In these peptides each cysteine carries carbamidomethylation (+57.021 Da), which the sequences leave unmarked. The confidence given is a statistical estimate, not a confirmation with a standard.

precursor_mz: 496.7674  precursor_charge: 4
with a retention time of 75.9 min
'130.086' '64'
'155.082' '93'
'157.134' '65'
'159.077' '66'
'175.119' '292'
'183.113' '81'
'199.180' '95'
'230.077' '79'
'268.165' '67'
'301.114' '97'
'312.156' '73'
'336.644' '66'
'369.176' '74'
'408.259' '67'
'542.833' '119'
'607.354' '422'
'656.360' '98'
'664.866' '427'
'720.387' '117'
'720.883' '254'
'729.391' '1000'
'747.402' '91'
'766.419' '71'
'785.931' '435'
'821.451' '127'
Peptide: LNDAIEDEGKRLENLVR, probability 90%
Modifications: none | Monoisotopic mass: 1983.0385 Da | Matched intensity: 78% | Protein's organism: Cajanus cajan | Observed mass: 1983.040 Da
Annotated peaks:
'130.086' '64' (unknown)
'155.082' '93' (unknown)
'157.134' '65' (unknown)
'159.077' '66' (unknown)
'175.119' '292' (y1)
'183.113' '81' (unknown)
'199.180' '95' (unknown)
'230.077' '79' (internal ND)
'268.165' '67' (unknown)
'301.114' '97' (internal NDA)
'312.156' '73' (unknown)
'336.644' '66' (unknown)
'369.176' '74' (unknown)
'408.259' '67' (unknown)
'542.833' '119' (y9²⁺)
'607.354' '422' (y10²⁺)
'656.360' '98' (y11-NH3²⁺)
'664.866' '427' (y11²⁺)
'720.387' '117' (y12-H2O²⁺)
'720.883' '254' (y12-NH3²⁺)
'729.391' '1000' (y12²⁺)
'747.402' '91' (unknown)
'766.419' '71' (unknown)
'785.931' '435' (y13²⁺)
'821.451' '127' (y14²⁺)

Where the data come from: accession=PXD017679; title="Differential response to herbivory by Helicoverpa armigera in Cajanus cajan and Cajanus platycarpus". The sample under study is from Cajanus cajan. Sample conditions: material: leaf. The proteins underwent trypsin digestion. Spectra were acquired on Q Exactive HF.